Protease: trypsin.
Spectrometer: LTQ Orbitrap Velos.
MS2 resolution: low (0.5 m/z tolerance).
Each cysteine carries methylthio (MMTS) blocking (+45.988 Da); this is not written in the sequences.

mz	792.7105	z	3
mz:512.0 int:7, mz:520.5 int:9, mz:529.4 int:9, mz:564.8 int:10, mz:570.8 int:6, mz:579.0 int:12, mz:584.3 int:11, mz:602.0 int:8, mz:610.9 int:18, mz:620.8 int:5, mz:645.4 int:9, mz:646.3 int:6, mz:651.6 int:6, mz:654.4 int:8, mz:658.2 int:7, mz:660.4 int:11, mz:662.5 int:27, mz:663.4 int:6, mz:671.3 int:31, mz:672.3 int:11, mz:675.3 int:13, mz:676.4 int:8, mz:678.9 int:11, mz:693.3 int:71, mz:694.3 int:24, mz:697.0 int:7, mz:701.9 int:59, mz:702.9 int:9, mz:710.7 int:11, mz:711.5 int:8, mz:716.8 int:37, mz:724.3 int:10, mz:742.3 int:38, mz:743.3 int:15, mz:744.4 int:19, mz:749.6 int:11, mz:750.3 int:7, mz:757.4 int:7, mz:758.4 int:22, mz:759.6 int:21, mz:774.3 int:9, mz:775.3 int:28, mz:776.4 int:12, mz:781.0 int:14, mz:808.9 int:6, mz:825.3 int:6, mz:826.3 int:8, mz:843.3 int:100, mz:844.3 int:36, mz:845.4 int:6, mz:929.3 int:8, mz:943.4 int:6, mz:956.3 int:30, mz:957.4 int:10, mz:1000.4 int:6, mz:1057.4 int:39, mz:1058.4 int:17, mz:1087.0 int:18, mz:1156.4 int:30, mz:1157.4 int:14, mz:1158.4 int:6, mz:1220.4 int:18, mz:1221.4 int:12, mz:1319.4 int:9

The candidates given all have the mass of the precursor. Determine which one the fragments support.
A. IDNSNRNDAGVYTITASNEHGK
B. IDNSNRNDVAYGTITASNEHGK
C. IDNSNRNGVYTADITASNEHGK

A, i.e. IDNSNRNDAGVYTITASNEHGK. Matched fragment ions of the b and y series: 18 for A, 14 for B and 7 for C.

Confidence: very strong, 99%
What each peak is: 529.4: b10++ or y10++ | 579.0: b11++ | 584.3: y5 | 610.9: y11++ | 660.4: y12++ or b12++ | 671.3: y6 | 672.3: y6 isotope | 678.9: y19+++ | 701.9: b13-H2O++ | 710.7: b13++ | 716.8: y20+++ | 724.3: y14++ or y7-H2O | 742.3: y7 | 743.3: y7 isotope | 758.4: b14-H2O++ | 808.9: b15-H2O++ | 825.3: y8-H2O | 826.3: y8-NH3 | 843.3: y8 | 844.3: y8 isotope | 929.3: b8 | 956.3: y9 | 957.4: y9 isotope | 1000.4: b9 | 1057.4: y10 or b10 | 1087.0: b20++ | 1156.4: b11 | 1157.4: b11 isotope | 1220.4: y11 | 1221.4: y11 isotope | 1319.4: b12 or y12